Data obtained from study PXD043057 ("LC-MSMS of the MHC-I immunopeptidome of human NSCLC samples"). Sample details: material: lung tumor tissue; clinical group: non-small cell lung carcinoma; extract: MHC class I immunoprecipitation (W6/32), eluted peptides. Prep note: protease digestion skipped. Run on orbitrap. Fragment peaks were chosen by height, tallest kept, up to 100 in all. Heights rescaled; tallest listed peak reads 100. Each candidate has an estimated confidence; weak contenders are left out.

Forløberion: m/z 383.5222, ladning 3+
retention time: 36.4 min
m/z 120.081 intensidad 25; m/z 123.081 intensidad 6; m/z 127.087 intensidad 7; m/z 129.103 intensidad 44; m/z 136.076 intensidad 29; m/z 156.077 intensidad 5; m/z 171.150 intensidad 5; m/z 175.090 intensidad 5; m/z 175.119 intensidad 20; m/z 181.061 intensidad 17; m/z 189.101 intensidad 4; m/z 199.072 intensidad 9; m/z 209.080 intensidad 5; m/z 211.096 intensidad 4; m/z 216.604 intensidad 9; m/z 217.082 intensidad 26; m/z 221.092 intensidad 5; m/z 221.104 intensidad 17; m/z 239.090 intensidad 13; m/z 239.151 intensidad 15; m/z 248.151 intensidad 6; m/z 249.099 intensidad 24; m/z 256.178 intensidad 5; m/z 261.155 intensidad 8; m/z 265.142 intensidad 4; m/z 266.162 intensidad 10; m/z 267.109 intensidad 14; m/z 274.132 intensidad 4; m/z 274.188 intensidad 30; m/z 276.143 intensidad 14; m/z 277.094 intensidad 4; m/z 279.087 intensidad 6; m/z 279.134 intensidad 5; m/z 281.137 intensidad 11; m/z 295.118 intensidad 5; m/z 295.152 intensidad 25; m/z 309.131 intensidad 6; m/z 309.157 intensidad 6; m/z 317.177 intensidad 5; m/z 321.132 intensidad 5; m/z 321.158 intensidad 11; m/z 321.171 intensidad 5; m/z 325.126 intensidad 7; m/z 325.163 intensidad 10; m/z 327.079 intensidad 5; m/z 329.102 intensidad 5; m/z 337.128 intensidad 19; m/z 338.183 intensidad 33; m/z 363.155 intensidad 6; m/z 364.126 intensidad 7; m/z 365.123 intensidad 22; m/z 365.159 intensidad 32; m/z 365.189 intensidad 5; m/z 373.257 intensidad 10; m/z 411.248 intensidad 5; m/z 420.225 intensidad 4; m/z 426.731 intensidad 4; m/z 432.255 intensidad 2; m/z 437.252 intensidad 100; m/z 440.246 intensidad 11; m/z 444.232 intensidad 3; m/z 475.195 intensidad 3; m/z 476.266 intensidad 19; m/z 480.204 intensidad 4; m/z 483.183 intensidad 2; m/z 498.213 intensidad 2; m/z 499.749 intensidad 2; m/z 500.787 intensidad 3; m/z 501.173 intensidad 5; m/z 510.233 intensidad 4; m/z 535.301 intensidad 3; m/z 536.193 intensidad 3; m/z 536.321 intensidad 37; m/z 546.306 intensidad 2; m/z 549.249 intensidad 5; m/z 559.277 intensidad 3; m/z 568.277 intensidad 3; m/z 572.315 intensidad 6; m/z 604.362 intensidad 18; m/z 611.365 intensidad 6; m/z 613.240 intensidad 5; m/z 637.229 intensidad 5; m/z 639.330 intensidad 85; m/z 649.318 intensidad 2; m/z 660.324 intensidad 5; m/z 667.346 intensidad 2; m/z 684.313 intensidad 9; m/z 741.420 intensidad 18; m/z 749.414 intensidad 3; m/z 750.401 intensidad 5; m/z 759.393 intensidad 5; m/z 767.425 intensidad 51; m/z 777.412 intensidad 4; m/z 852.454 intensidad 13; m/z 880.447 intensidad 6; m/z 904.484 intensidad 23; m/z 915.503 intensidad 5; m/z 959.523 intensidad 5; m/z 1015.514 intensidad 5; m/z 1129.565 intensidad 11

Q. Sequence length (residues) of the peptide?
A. Residues: 9.

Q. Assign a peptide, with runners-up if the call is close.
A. DEHKCVVRY
Est. probability: 0.99

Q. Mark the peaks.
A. [(437.252, "y3"), (639.330, "y5"), (767.425, "y6"), (536.321, "y4"), (338.183, "y2"), (136.076, "imm(Y)"), (217.082, "a2"), (904.484, "y7"), (321.158, "y2-NH3"), (364.126, "b3-H2O"), (1015.514, "y8-H2O"), (613.240, "b5"), (750.401, "y6-NH3"), (510.233, "b4"), (420.225, "y3-NH3"), (444.232, "y7-NH3 2+"), (498.213, "internal EHKC")]

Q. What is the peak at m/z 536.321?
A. The ion y4 gives the peak at m/z 536.321; it corresponds to the last 4 residues (VVRY), charge 1+.

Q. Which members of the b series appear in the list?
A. b4 and b5.